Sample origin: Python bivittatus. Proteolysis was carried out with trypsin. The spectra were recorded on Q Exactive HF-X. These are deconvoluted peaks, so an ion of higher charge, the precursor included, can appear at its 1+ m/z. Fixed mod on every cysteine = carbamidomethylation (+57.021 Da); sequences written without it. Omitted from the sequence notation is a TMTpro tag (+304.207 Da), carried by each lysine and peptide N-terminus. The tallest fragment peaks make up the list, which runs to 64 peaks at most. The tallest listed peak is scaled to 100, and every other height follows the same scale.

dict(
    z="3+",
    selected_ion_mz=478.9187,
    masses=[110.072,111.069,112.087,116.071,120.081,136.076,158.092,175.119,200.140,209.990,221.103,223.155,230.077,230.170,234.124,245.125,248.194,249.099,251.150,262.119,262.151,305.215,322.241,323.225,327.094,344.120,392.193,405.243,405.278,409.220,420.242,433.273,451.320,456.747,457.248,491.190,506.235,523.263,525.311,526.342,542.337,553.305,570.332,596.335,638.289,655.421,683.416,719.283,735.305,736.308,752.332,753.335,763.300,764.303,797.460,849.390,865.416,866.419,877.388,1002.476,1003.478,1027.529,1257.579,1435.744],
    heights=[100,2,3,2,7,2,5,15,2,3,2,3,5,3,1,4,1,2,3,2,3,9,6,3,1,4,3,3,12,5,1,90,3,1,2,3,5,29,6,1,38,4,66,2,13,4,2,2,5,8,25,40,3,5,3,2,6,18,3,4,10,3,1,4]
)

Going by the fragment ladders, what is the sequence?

The 3+ precursor ion, m/z 478.9187, has neutral mass 1433.734 Da.

y ladder from the C-terminus, baseline water + proton = 19.018:
y1 175.119: +156.101 = R
y2 262.151: +87.032 = S
y3 409.220: +147.069 = F
y4 523.263: +114.043 = N
y5 638.289: +115.026 = D
y6 752.332: +114.043 = N
y7 865.416: +113.084 = L/I
y8 1002.476: +137.060 = H
MH+ exceeds the last y ion by 432.27, corresponding to Q with the terminal +304.21

With a proton (1.007) as the starting point, the b ladder from the N-terminus reads:
b1 433.273: +432.266 = Q with the terminal +304.21
b2 570.332: +137.059 = H
b3 683.416: +113.084 = L/I
b4 797.460: +114.044 = N

The peptide in the match is QHINDNFSR, at 1433.734 Da by calculation. The masses do not tell L from I, so that choice is not read from the ladders.

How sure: 0.99
Explained peaks: 110.072 -> imm(H), 112.087 -> imm(R-NH3), 120.081 -> imm(F), 158.092 -> y1-NH3, 175.119 -> y1, 223.155 -> HI-CO internal, 230.077 -> ND internal, 234.124 -> NF-CO internal, 245.125 -> y2-NH3, 251.150 -> HI internal, 262.119 -> NF internal, 262.151 -> y2, 305.215 -> cleaved tag, 344.120 -> NDN internal, 392.193 -> y3-NH3, 405.278 -> a1, 409.220 -> y3, 433.273 -> b1, 456.747 -> b5²⁺, 491.190 -> NDNF internal, 506.235 -> y4-NH3, 523.263 -> y4, 542.337 -> a2, 553.305 -> b2-NH3, 570.332 -> b2, 638.289 -> y5, 655.421 -> a3, 683.416 -> b3, 735.305 -> y6-NH3, 752.332 -> y6, 797.460 -> b4, 865.416 -> y7, 1002.476 -> y8